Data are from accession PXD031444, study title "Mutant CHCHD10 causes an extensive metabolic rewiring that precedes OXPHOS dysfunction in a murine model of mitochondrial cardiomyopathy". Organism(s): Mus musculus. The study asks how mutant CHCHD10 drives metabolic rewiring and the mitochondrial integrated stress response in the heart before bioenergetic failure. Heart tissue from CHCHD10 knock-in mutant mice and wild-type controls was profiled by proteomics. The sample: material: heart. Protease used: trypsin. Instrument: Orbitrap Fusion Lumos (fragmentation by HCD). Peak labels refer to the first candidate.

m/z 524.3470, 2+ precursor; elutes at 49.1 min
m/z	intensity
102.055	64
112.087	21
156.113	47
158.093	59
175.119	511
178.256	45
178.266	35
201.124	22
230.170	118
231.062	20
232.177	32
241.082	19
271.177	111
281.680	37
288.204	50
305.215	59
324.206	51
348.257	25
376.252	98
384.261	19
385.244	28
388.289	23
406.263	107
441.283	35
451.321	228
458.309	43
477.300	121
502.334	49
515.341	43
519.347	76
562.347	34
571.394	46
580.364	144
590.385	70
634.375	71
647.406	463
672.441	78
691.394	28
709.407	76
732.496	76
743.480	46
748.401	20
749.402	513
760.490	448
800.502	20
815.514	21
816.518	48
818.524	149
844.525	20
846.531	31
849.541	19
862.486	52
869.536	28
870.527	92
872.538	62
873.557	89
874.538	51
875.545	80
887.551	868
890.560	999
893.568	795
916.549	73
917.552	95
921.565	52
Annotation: 175.12 [y1 +R], 288.20 [y2 +I], 458.31 [y4 +GL], 571.39 [y5 +I], 672.44 [y6 +T], 376.25 [b1 +(tmtpro)-A], 477.30 [b2 +T], 590.39 [b3 +I], 647.41 [b4 +G], 760.49 [b5 +L], 158.09 [y1-17], 271.18 [y2-17], 384.26 [y3-17], 441.28 [y4-17], 348.26 [a1], 732.50 [a5], 515.34 [precursor-18^2], 385.24 [int(TIGL)], 112.09 [immonium R-17], 305.22 [tag ion]
Best match: (tmtpro)-ATIGLIR 95%
Chemical formula: C41[13C]7H87N11[15N]2O12
Calculated monoisotopic mass: 1046.6773 Da
Residues the ladder does not order: none
Probably co-isolated: (tmtpro)-TIDDLEEK(tmtpro), charge 3, m/z 524.30; its peaks: 451.32 [y1], 519.35 [b2], 580.36 [y2], 634.38 [b3], 709.41 [y3], 749.40 [b4], 862.49 [b5]